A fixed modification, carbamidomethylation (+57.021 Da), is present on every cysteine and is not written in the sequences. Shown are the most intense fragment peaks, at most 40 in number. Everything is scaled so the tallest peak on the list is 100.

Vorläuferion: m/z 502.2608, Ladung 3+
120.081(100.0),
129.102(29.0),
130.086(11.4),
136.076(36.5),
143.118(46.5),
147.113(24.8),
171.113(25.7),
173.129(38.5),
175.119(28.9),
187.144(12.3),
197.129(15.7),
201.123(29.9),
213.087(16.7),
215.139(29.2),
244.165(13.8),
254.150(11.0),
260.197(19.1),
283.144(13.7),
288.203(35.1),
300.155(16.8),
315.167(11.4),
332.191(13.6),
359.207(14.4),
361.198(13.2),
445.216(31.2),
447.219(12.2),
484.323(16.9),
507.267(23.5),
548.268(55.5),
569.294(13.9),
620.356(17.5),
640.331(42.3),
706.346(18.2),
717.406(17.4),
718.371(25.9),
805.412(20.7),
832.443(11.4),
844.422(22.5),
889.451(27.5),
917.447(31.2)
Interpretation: KPDDLAFGITDQGK
Certainty: 0.99
Modifications: none
Monoisotopic mass: 1503.7569 Da
Precursor mass error: +2.4 ppm
Bond coverage: 8 of 13
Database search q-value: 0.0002
Protein: Uncharacterized protein (PSYICH_LOCUS3281, A0A9P0CEZ3)
Protein's organism: Psylliodes chrysocephalus
Explained peaks: 120.081 = Imm-F; 129.102 = y1-H2O; 130.086 = y1-NH3; 147.113 = y1; 300.155 = int(DLA); 315.167 = y3-NH3; 332.191 = y3; 447.219 = y4; 548.268 = y5; 569.294 = b5; 640.331 = b6; 718.371 = y7; 844.422 = b8

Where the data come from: Organism(s): Psylliodes chrysocephalus. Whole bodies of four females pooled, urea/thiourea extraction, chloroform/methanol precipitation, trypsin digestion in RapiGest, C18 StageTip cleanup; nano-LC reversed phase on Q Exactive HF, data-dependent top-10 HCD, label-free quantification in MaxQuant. Conditions of this sample: material: whole body, adult females (pool of 4). The protein sample was treated with trypsin for digestion. Fragmentation was carried out by HCD.